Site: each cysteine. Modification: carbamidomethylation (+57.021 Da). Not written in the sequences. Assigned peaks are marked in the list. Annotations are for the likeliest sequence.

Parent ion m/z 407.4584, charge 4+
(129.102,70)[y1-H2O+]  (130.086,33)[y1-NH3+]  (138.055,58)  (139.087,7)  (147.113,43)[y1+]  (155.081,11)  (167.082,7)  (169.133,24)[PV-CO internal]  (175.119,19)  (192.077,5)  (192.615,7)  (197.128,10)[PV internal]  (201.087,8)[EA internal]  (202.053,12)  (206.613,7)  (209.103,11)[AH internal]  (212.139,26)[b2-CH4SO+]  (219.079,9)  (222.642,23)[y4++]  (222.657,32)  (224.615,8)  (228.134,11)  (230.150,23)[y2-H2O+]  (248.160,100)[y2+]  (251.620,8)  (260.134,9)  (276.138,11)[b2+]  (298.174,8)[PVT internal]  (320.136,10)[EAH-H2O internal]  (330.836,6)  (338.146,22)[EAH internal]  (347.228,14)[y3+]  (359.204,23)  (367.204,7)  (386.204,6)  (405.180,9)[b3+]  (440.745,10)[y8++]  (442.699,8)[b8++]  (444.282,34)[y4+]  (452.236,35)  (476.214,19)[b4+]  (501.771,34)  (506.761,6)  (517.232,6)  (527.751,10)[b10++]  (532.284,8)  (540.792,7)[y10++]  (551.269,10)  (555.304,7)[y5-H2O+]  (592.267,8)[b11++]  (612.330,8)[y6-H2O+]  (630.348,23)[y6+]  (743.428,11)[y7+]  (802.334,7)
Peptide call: M(ox)KEAAEAHLGEPVTK (confidence 0.99)
Monoisotopic mass: 1625.8083 Da
Explained intensity: 62%
Cleavages seen: 12 of 14
Protein: Chaperone protein DnaK (dnaK, P20442)
Residues: 123-137
Species: Caulobacter vibrioides
Order not fixed by the main ion series: M1-K2, E6-A7

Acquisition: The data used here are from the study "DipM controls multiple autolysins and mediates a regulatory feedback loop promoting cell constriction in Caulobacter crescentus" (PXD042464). Origin (species): Caulobacter vibrioides. Sample details: strain: NA1000 derivative; material: cells; extract: anti-FLAG co-immunoprecipitation after formaldehyde crosslinking. Digestion: trypsin. Mass spectrometer Q Exactive Plus, fragmentation HCD.